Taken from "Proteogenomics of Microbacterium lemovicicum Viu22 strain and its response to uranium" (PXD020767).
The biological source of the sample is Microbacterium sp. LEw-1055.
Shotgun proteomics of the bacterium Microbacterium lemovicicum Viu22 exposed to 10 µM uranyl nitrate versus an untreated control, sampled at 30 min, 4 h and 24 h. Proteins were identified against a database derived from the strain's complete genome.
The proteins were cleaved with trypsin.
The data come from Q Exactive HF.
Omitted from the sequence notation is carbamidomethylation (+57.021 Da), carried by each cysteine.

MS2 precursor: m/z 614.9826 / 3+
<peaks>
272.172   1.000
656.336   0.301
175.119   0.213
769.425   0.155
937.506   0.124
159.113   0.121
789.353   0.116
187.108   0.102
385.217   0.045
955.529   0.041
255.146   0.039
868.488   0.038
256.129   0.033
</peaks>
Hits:
1. RIDGVDLVSVSSGGNDPR (prob. 90%)
Mods: none | Formula: C75H127N25O29 | Cleavages seen: 8 of 17 | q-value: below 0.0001 | Measured neutral mass: 1841.926 Da | Residues whose order the peaks leave open: R1-D3, G4-D6, S11-D16
Labelled peaks:
<peaks>
272.172   1.000 (y(2))
656.336   0.301 (b(6))
175.119   0.213 (y(1))
769.425   0.155 (b(7))
937.506   0.124 (b(9)-H2O)
159.113   0.121 (VS-CO internal)
789.353   0.116 (y(8))
187.108   0.102 (VS internal)
385.217   0.045 (b(3))
955.529   0.041 (b(9))
255.146   0.039 (y(2)-NH3)
868.488   0.038 (b(8))
256.129   0.033 (none)
</peaks>